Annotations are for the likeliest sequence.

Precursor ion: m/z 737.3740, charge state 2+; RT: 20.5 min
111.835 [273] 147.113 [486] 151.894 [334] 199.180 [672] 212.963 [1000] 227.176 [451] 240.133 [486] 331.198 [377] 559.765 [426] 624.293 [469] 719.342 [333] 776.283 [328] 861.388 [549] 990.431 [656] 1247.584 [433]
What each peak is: 147.113 (y_1+), 199.180 (a_2+), 227.176 (b_2+), 559.765 (y_10++), 624.293 (y_11++), 861.388 (y_8+), 990.431 (y_9+), 1247.584 (y_11+)
Proposed sequence: IIEKEDAAAEQEK (90%)
Formula: C62H104N16O25 | Calculated mass: 1472.7359 Da | Precursor error: -1.6 ppm | Backbone bonds with an ion: 5 of 12 | Protein: Craniofacial development protein 2 (CFDP2, O02751) | Organism: Bos taurus | Measured neutral mass: 1472.733 Da

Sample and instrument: The origin of the sample is Bos taurus. Experimental condition: strain: German Holstein; material: kidney cortex and medulla; medium: total mixed ration, 15% crude protein. The digesting enzyme was trypsin. Instrument | Q Exactive HF.